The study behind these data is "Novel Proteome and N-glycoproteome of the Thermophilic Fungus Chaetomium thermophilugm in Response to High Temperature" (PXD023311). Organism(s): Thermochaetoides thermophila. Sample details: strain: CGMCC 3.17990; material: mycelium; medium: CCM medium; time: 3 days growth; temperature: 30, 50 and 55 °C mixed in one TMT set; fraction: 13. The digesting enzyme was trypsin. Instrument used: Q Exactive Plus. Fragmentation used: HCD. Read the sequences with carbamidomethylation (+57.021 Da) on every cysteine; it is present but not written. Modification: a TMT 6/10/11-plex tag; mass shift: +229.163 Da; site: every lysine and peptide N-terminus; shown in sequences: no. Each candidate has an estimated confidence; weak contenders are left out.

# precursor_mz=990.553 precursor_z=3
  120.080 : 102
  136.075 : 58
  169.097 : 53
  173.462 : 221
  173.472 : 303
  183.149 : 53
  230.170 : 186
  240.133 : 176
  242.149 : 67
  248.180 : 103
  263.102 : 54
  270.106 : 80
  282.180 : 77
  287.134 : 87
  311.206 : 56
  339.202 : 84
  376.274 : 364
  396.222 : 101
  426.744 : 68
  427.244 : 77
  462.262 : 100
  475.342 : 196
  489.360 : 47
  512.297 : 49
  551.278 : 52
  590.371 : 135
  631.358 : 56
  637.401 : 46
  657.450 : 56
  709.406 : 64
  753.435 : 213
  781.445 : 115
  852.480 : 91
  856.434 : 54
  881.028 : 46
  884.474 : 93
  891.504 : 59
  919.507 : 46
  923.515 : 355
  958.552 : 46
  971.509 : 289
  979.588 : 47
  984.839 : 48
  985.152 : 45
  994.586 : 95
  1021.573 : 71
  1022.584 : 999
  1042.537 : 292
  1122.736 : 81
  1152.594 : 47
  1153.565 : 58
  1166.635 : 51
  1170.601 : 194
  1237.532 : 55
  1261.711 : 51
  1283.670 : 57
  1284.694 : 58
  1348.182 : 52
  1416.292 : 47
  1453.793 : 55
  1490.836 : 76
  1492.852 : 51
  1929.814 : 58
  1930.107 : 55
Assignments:
y1	376.274
y2	475.342
y3	590.371
y4	753.435
y5	884.474
y6	971.509
y7	1042.537
y8	1170.601
y9	1283.670
y11	1453.793
b4	781.445
b5	852.480
b6	923.515
b7	1022.584
b10	1261.711
y8-H2O	1152.594
y8-NH3	1153.565
a7	994.586
internal PA	169.097
internal PAA	240.133
internal LQ	242.149
internal QAS	287.134
internal AAVP	339.202
internal PAAVG	396.222
immonium F	120.080
immonium Y	136.075
whole tag	230.170
Assignment: FIYQAAVPAAVGVGLLQASMYDVK
Probability: 99%
Could also be: -
Elemental formula: C133[13C]8H223N29[15N]2O36S
Monoisotopic mass: 2968.6502 Da
Backbone bonds with an ion: 15 of 23
Source protein: Prohibitin (CTHT_0063420, G0SEE1)
Position in protein: 8-31
Organism: Chaetomium thermophilum
Peptide ends: one end was not made by the enzyme